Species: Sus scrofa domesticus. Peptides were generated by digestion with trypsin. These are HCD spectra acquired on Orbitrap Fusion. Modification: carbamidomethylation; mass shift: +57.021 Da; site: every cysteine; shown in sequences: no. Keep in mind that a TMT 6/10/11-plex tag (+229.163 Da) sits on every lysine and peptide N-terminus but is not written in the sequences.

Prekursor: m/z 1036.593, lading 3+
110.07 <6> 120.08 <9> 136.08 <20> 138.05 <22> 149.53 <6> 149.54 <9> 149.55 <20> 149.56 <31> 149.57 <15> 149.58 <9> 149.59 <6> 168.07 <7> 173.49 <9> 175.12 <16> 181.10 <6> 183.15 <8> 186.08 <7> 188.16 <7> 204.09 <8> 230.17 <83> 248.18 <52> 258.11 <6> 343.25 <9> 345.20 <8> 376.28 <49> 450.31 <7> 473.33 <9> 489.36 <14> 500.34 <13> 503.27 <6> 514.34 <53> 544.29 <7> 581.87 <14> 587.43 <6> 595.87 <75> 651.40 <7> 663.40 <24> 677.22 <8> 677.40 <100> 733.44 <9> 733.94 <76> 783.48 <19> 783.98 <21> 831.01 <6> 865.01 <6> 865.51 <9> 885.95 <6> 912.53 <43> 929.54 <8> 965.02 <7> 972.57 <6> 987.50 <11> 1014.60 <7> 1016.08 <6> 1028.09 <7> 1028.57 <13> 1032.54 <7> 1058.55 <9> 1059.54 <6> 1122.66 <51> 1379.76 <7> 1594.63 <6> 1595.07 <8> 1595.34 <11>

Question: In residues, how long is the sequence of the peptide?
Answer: 22 residues.

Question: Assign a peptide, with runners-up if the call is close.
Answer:
  KLAQQYYLVYQEPIPTAQLVQR | 99%

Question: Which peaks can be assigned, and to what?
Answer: 136.08 immonium Y, 175.12 y1, 230.17 tag ion, 258.11 int QE, 450.31 b4++, 514.34 b5++, 587.43 b1, 595.87 b6++, 677.40 b7++, 733.94 b8++, 783.48 b9++, 783.98 b9++ M+1, 865.01 b10++, 865.51 b10++ M+1, 912.53 y8, 1032.54 y17-NH3++, 1122.66 y10, 1379.76 y12

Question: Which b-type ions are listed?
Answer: b1, b4, b5, b6, b7, b8, b9 and b10.

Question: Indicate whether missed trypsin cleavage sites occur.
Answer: Yes, 1; the enzyme did not cut after K1.

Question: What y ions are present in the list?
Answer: y1, y8, y10 and y12.